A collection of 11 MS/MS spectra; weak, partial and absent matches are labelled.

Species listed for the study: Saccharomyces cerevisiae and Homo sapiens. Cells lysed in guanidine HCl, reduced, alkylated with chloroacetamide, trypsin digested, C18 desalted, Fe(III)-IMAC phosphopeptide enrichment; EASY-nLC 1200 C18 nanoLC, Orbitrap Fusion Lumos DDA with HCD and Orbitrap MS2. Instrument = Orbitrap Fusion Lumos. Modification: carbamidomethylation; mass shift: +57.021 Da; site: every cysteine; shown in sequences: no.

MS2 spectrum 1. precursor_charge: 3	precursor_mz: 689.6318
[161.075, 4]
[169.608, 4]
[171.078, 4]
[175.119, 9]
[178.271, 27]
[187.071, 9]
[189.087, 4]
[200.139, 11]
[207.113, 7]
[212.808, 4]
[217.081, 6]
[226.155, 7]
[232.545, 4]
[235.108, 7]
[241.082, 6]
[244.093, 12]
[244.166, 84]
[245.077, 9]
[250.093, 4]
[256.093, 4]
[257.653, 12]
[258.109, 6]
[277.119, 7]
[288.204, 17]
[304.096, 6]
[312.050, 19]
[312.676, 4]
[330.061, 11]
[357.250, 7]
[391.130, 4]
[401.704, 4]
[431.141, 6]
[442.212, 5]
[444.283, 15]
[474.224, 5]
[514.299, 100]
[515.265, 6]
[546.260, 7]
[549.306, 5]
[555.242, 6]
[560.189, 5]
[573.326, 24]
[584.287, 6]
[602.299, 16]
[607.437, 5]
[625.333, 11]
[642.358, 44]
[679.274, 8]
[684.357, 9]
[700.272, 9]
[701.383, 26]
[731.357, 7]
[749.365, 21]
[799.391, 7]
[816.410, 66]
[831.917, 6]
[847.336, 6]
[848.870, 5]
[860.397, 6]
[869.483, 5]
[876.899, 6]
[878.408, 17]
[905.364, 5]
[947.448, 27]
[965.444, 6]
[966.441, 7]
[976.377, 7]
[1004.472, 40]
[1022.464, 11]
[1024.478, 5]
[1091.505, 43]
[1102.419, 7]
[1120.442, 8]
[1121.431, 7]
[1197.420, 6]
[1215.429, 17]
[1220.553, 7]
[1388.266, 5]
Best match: AKT(ph)MTSFESGMDQESLPK
Confidence: 0.45
Other possibilities: AKTMT(ph)SFESGMDQESLPK (confidence 0.30); AKTMTS(ph)FESGMDQESLPK (confidence 0.25)
The doubt is over which residue is modified.
Ions assigned under the best match: 244.17 (y2), 816.41 (y7), 1091.51 (y10), 1004.47 (y9), 947.45 (y8), 701.38 (y6), 573.33 (y5), 749.37 (b7-H3PO4), 878.41 (b8-H3PO4), 602.30 (b6-H3PO4), 444.28 (y4), 244.09 (int DQ), 1022.46 (b10-H3PO4), 200.14 (b2), 684.36 (y6-NH3), 700.27 (b6), 1120.44 (b10), 976.38 (b8), 799.39 (y7-NH3), 277.12 (int FE), 357.25 (y3), 226.16 (y2-H2O), 1121.43 (b10 iso1), 546.26 (y10 2+), 966.44 (b9-H3PO4 iso1), 207.11 (int SF-CO), 1102.42 (b10-H2O), 1220.55 (y11), 235.11 (int SF), 847.34 (b7), 515.27 (b5-H3PO4), 965.44 (b9-H3PO4), 258.11 (int QE), 217.08 (int ES), 304.10 (int GMD), 474.22 (y8 2+), 391.13 (int SGMD), 189.09 (int TS), 171.08 (int TS-H2O)

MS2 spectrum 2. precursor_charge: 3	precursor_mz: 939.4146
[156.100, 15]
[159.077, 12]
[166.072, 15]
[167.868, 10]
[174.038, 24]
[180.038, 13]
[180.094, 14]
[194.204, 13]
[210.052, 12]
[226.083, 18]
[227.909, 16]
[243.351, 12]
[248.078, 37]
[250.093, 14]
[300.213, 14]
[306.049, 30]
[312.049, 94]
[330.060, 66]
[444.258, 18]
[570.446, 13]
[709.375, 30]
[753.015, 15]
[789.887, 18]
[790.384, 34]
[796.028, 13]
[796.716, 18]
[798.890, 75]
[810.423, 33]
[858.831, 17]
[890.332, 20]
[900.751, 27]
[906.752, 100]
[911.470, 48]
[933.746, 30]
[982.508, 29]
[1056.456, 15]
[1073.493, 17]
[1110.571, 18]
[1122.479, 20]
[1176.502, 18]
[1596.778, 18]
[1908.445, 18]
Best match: unidentified

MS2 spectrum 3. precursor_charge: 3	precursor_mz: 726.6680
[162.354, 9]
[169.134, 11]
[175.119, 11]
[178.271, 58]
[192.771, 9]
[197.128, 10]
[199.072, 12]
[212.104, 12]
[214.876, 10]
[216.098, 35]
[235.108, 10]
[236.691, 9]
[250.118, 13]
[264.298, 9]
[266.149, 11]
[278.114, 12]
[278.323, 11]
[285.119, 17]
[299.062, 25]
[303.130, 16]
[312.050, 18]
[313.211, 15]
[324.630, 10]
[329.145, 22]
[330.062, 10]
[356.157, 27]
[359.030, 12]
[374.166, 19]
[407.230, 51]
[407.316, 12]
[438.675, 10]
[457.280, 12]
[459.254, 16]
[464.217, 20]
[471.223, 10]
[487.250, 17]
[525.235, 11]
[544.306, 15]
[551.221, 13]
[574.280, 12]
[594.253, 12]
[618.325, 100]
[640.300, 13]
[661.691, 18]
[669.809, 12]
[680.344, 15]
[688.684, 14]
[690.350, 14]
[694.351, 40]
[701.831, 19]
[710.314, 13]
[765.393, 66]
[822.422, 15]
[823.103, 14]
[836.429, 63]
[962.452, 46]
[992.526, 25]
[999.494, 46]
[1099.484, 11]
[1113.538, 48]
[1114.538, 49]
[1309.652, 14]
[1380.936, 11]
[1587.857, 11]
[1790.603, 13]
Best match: TNSAISQS(ph)PVNYAFPNPYK
Confidence: 0.98
Bond coverage: 12 of 18
Ions assigned: 618.33 (y5), 765.39 (y6), 836.43 (y7), 407.23 (y3), 1114.54 (y9 iso1), 1113.54 (y9), 999.49 (y8), 216.10 (b2), 356.16 (b4-H2O), 374.17 (b4), 285.12 (b3-H2O), 487.25 (b5), 303.13 (b3), 459.25 (a5), 1309.65 (y11), 250.12 (int NY-CO), 278.11 (int NY), 212.10 (int PN), 574.28 (b6), 199.07 (b2-NH3), 169.13 (int PV-CO), 235.11 (int YA), 197.13 (int PV)

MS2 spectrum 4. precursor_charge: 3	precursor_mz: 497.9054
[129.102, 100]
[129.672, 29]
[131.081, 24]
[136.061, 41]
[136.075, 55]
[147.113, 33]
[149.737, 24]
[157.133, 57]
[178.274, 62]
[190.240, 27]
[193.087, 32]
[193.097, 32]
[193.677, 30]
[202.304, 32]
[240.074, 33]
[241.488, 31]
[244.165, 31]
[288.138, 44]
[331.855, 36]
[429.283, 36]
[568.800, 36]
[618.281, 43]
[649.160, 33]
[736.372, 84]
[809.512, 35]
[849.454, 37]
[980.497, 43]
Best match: unidentified

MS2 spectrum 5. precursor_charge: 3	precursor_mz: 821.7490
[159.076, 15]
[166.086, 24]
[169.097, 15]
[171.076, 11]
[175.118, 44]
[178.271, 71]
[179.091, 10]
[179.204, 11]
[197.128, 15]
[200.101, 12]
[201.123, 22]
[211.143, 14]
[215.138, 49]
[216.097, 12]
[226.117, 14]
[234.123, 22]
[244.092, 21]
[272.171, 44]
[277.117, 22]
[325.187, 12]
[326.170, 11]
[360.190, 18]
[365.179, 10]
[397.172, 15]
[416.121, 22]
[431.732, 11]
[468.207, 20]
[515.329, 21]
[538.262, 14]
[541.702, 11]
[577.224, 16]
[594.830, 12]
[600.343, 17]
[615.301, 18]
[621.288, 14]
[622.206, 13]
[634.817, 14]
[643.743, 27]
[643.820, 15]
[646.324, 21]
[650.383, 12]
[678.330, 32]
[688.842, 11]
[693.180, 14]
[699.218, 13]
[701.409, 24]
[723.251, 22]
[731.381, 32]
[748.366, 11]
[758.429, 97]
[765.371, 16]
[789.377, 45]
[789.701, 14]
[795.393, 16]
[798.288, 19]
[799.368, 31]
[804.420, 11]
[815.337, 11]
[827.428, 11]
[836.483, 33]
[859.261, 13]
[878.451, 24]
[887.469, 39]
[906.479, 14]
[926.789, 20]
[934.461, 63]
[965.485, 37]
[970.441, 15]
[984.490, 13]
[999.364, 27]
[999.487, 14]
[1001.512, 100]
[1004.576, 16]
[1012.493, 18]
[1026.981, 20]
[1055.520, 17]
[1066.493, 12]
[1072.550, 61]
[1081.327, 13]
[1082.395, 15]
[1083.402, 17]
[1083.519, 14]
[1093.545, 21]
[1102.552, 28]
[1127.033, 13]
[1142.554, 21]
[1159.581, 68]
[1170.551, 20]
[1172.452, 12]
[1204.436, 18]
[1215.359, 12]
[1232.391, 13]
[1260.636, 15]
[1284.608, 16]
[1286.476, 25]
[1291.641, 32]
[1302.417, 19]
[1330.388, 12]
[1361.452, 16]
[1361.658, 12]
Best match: SVS(ph)PIKEIPATTSANEGWNILR
Confidence: 0.55
Other possibilities: S(ph)VSPIKEIPATTSANEGWNILR (confidence 0.45)
The doubt is over which residue is modified.
Ions assigned under the best match: 1001.51 (y8), 758.43 (y6), 1159.58 (y10), 934.46 (b8), 1072.55 (y9), 175.12 (y1), 887.47 (y7), 836.48 (b8-H3PO4), 1102.55 (b10), 701.41 (y5), 1142.55 (y10-NH3), 515.33 (y4), 1055.52 (y9-NH3), 1004.58 (b10-H3PO4), 1260.64 (y11), 169.10 (b2-H2O), 643.82 (b12-H2O 2+), 906.48 (a8), 984.49 (y8-NH3), 804.42 (b16-H3PO4 2+)

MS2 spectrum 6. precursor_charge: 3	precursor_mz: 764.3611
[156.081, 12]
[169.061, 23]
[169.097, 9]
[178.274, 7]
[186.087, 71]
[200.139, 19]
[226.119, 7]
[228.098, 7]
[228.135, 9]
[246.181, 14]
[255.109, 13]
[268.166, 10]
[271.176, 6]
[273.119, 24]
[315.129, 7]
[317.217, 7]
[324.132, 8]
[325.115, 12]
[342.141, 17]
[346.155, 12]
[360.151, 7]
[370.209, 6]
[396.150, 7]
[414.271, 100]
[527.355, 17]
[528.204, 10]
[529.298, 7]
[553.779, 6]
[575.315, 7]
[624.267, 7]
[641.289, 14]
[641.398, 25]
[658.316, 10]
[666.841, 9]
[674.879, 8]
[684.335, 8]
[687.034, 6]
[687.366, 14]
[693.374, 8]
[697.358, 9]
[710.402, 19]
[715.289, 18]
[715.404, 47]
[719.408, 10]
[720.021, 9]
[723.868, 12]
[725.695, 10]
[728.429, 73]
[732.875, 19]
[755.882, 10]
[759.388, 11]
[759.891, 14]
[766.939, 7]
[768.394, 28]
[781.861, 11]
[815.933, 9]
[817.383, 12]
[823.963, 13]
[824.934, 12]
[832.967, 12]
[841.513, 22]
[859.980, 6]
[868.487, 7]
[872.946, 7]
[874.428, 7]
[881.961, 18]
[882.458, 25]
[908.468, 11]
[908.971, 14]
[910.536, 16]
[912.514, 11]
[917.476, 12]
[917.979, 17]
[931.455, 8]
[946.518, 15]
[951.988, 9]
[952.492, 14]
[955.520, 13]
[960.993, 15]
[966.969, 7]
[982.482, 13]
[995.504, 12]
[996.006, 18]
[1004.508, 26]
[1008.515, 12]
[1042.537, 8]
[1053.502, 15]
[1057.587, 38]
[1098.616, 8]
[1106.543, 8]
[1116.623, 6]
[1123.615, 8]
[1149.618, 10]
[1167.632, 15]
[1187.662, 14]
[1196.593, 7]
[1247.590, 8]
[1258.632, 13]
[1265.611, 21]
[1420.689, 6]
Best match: ANSSANLAAKS(ph)STS(ph)LSNLPAVK
Confidence: 0.90
Bond coverage: 14 of 21
Ions assigned: 414.27 (y4), 728.43 (y7), 186.09 (b2), 768.39 (y15-H3PO4 2+), 1004.51 (y20-H3PO4 2+), 882.46 (y17-H3PO4 2+ iso1), 641.40 (y6), 273.12 (b3), 169.06 (b2-NH3), 841.51 (y8), 1265.61 (y12-H3PO4), 732.88 (y14-H3PO4 2+), 200.14 (int AK), 881.96 (y17-H3PO4 2+), 527.36 (y5), 917.98 (y18-H3PO4 2+ iso1), 342.14 (b4-H2O), 910.54 (y9-H3PO4), 960.99 (y19-H3PO4 2+), 1053.50 (y20 2+), 641.29 (b7-NH3), 246.18 (y2), 255.11 (b3-H2O), 824.93 (y16-H3PO4 2+), 817.38 (y15 2+), 1008.52 (y9), 917.48 (y18-H3PO4 2+), 781.86 (y14 2+), 658.32 (b7), 528.20 (b6-NH3), 268.17 (int PAV), 228.14 (int NL), 169.10 (int PA), 697.36 (y13-H3PO4 2+), 1098.62 (y11-H3PO4), 317.22 (y3), 1196.59 (y11), 360.15 (b4), 370.21 (int ANLA), 271.18 (int AAK)

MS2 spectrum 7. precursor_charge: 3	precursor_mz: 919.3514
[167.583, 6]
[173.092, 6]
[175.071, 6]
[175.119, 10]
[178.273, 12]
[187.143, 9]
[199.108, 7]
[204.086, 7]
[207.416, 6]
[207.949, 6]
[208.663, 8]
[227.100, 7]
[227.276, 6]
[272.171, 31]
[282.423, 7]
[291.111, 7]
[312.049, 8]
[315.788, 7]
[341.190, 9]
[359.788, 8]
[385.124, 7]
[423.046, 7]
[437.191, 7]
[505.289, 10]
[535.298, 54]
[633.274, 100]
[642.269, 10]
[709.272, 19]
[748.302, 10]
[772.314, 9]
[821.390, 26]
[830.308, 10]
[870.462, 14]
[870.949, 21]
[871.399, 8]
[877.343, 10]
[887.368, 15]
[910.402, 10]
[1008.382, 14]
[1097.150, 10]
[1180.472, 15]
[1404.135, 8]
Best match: unassigned

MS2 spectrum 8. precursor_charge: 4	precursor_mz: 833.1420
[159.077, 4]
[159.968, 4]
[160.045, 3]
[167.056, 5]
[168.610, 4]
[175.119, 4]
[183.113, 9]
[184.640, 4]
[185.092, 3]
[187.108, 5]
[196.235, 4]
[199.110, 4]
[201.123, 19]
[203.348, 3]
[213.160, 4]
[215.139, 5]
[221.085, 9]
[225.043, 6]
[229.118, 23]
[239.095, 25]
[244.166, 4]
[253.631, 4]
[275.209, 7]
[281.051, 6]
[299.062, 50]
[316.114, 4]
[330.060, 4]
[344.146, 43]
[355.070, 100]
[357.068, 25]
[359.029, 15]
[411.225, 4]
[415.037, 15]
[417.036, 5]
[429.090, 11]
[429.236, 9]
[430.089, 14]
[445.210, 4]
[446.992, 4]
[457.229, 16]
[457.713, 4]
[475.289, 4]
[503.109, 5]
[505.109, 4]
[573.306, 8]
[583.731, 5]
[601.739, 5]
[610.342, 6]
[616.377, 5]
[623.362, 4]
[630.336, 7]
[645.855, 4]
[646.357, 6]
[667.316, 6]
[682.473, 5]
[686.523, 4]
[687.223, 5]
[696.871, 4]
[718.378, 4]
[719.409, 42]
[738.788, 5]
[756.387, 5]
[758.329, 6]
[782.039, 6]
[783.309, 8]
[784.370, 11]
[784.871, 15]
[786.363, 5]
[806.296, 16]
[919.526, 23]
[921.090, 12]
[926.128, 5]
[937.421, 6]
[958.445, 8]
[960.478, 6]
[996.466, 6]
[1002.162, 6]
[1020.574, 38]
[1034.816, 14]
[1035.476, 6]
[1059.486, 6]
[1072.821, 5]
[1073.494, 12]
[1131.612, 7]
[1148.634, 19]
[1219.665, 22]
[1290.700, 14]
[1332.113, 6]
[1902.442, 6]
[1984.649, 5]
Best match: no reliable match

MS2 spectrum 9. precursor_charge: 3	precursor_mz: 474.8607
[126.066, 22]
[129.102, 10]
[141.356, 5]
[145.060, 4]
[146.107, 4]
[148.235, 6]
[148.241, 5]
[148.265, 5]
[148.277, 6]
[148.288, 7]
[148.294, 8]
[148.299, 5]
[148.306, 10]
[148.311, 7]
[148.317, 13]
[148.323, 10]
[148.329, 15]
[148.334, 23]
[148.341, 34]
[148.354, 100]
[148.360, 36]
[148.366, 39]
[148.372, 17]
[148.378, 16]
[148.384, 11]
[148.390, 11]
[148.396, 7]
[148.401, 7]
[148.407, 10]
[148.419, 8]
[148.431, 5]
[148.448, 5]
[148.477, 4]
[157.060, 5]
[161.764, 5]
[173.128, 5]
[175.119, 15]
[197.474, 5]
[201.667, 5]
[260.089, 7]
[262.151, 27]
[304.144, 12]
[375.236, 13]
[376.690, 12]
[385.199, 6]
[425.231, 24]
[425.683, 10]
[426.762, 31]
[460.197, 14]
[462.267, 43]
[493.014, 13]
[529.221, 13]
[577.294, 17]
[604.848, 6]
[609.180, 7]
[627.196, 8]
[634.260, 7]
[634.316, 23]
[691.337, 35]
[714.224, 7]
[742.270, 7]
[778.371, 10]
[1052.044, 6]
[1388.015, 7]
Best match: RM(ox)S(ph)SSSGGDSISR
Confidence: 0.70
Other possibilities: RM(ox)SS(ph)SSGGDSISR (confidence 0.25); RM(ox)SSS(ph)SGGDSISR (confidence 0.05)
The doubt is over which residue is modified.
Ions assigned under the best match: 462.27 (y4), 691.34 (y7), 262.15 (y2), 634.32 (y6), 577.29 (y5), 175.12 (y1), 460.20 (b4-H3PO4), 375.24 (y3), 304.14 (b2), 778.37 (y8), 627.20 (b5-H2O), 714.22 (b6-H2O), 260.09 (int GDS), 634.26 (b6-H3PO4)

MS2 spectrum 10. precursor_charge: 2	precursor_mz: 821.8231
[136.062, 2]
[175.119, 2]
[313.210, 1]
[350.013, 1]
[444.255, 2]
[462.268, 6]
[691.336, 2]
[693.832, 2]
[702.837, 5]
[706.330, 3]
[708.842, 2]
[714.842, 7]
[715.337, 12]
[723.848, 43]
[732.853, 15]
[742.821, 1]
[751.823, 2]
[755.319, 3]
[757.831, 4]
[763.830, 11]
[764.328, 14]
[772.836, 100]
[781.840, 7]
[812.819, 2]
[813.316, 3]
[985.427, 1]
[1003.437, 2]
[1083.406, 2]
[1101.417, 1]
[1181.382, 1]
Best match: unidentified

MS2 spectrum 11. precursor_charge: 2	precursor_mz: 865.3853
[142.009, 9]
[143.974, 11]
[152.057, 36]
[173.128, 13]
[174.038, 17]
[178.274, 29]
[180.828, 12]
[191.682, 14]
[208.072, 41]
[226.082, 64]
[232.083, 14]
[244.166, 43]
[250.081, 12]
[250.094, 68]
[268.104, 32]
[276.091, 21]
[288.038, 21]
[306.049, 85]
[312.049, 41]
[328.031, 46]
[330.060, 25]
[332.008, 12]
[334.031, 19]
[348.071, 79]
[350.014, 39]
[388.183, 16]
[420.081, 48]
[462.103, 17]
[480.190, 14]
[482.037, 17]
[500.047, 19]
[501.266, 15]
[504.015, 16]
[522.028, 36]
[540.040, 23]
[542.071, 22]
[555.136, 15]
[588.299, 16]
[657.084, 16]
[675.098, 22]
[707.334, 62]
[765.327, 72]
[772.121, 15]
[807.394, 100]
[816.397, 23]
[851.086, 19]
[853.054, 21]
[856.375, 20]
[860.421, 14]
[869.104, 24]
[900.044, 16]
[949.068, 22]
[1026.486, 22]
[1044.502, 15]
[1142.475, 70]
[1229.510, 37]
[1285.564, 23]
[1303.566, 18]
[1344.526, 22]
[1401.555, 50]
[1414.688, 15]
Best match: none found